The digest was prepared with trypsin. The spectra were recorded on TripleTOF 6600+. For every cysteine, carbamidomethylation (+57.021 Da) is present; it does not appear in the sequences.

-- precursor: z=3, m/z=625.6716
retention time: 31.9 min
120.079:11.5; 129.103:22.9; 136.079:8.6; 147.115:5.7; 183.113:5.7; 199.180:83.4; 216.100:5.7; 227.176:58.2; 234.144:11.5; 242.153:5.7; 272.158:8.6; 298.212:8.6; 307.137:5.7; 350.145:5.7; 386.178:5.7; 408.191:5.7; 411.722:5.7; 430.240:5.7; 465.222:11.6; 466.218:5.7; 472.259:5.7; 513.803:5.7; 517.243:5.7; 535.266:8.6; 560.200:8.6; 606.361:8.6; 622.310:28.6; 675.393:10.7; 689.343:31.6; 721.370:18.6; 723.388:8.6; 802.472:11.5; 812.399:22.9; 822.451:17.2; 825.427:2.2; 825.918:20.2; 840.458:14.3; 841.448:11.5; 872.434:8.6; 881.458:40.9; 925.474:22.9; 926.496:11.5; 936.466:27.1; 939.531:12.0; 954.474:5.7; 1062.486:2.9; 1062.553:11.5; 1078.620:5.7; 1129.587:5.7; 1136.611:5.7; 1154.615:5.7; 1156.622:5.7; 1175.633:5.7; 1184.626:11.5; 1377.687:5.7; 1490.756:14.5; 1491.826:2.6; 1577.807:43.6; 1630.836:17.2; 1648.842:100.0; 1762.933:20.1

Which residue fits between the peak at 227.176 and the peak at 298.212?
Observed difference: 71.036. Matching residue: alanine (A). Residue mass: 71.037.

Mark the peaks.
120.08 -> immonium F; 129.10 -> y1-H2O; 147.12 -> y1; 199.18 -> a2; 227.18 -> b2; 298.21 -> b3; 408.19 -> y3; 689.34 -> y12++; 812.40 -> y7; 881.46 -> y16++; 925.47 -> y8; 1062.55 -> y9; 1175.63 -> y10; 1377.69 -> y12; 1490.76 -> y13; 1577.81 -> y14; 1630.84 -> y15-H2O; 1648.84 -> y15

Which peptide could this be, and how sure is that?
1. ILASLSDLHLSFIGTCK	99%

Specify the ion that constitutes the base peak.
The ion at m/z 1648.842 is y15, corresponding to the last 15 residues (ASLSDLHLSFIGTCK), charge 1+.

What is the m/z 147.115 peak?
Peak m/z 147.115 -> y1: the last residue (K), charge 1+.

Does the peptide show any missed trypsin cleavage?
None were missed.